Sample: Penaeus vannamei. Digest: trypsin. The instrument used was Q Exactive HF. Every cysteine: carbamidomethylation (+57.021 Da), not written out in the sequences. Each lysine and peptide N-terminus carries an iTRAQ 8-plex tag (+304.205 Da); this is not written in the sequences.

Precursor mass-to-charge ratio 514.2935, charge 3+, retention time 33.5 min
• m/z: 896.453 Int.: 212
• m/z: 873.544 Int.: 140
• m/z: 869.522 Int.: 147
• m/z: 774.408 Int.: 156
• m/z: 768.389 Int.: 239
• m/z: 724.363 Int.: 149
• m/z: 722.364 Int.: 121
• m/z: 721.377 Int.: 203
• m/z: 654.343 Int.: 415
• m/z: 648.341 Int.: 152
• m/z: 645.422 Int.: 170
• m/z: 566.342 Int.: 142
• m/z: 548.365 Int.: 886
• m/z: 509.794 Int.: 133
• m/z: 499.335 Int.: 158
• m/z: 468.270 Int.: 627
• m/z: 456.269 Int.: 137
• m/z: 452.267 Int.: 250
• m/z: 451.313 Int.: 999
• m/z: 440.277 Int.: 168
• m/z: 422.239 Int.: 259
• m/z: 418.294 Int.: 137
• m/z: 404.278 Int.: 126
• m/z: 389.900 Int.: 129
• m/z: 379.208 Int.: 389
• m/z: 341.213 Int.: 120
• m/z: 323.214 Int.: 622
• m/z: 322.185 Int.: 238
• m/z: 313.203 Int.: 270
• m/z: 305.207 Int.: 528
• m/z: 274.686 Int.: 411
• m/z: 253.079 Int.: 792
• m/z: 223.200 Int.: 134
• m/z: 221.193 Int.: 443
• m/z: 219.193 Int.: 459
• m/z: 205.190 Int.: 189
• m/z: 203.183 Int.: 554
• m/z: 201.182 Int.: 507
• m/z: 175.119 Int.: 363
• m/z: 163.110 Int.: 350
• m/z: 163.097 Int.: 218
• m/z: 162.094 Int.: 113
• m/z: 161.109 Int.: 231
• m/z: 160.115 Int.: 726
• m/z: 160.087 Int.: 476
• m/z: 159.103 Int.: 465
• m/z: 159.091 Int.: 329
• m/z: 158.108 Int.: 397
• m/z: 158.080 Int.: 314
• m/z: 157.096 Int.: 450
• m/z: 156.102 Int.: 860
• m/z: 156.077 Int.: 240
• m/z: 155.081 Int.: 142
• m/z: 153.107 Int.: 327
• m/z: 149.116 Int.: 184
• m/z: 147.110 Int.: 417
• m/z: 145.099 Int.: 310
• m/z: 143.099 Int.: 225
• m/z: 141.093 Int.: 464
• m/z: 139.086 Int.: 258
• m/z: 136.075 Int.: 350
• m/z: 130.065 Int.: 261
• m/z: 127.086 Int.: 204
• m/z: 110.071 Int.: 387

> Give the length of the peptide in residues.
8 residues.

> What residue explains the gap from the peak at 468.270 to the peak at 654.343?
Observed 186.073, residue mass 186.079, matched to tryptophan (W).

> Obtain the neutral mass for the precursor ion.
From (m/z − 1.00728) × 3 we get 1539.859 Da.

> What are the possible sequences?
YWNAGPPK
Assignment confidence: 99%
Other possibilities: n/a

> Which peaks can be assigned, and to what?
imm(Y) (136.075), imm(W) (159.091), y2++ (274.686), cleaved tag (305.207), y3++ (323.214), a1+ (440.277), y1+ (451.313), b1+ (468.270), y2+ (548.365), y3+ (645.422), b2+ (654.343), b3+ (768.389), b5+ (896.453)

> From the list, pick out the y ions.
y1, y2 and y3.